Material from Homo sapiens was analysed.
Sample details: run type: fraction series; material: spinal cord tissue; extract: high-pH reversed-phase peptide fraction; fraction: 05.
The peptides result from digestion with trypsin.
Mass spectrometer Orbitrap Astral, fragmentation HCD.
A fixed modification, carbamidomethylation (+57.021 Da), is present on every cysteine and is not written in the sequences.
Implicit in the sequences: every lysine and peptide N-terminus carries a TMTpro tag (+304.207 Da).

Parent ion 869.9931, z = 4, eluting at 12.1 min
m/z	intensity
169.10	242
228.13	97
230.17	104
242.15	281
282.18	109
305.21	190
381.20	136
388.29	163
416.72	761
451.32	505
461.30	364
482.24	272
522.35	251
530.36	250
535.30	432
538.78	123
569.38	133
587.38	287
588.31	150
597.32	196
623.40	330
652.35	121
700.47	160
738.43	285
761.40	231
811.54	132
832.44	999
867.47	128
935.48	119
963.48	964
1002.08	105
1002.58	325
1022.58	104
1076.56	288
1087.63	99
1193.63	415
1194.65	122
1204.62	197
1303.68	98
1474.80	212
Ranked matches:
1. TEPEAMLQVLGPKPALPAGTEDTAK (prob. 0.99)
Modified residues: only the fixed ones
Share of listed intensity explained: 78%
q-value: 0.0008
Protein match: Gelsolin (GSN, P06396)
Taxon: Homo sapiens
Precursor neutral mass: 3475.943 Da
Cleavage: one end was not made by the enzyme
Ion assignments: {"451.32": "y1", "522.35": "y2", "623.40": "y3", "738.43": "y4", "867.47": "y5", "1193.63": "y9", "597.32": "y9^2", "1474.80": "y12", "1002.58": "y14^2", "1087.63": "y16^2", "535.30": "b2", "761.40": "b4", "832.44": "b5", "963.48": "b6", "1076.56": "b7", "1204.62": "b8", "1303.68": "b9", "1002.08": "b13^2", "588.31": "y9-18^2", "1022.58": "y15-17^2", "935.48": "a6", "169.10": "int PA", "228.13": "int QV", "242.15": "int LQ", "282.18": "int PAL", "530.36": "int PK", "587.38": "int GPK", "700.47": "int LGPK", "811.54": "int PKPAL", "305.21": "intact tag"}